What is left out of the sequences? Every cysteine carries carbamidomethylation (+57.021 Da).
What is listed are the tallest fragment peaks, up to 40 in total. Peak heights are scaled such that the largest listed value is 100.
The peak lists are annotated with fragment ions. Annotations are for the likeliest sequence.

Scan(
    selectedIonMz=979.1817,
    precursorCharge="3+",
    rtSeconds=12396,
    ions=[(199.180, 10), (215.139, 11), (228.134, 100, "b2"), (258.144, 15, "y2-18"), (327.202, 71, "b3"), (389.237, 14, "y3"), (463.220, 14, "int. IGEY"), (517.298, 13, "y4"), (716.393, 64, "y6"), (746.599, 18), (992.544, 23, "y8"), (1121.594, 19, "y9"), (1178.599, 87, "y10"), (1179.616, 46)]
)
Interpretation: INVVEVTKVDTDAM(ox)LIGEYIAQQLEK (0.90)
Modifications: oxidation on M14; Molecular formula: C129H215N31O44S; Precursor mass error: -0.9 ppm; Share of listed intensity explained: 83%; Bond coverage: 8 of 25; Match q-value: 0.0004; Order taken from the database: I1-N2, V4-I16, Y19-I20, A21-Q22, L24-K26

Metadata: Hand-picked colonies rinsed in filtered seawater, collected on 0.2 µm filters and flash frozen; SDS protein extraction, tube-gel trypsin digestion; 4 h C18 nanoLC gradient on a Q Exactive HF, MS1 m/z 380-1280, data-dependent acquisition. Recorded for this sample: organism: Trichodesmium; material: colonies of mixed morphology; setting: open ocean surface, subtropical Atlantic; extract: SDS protein extract, tryptic digest. Digestion was done with trypsin. Instrument | Q Exactive HF.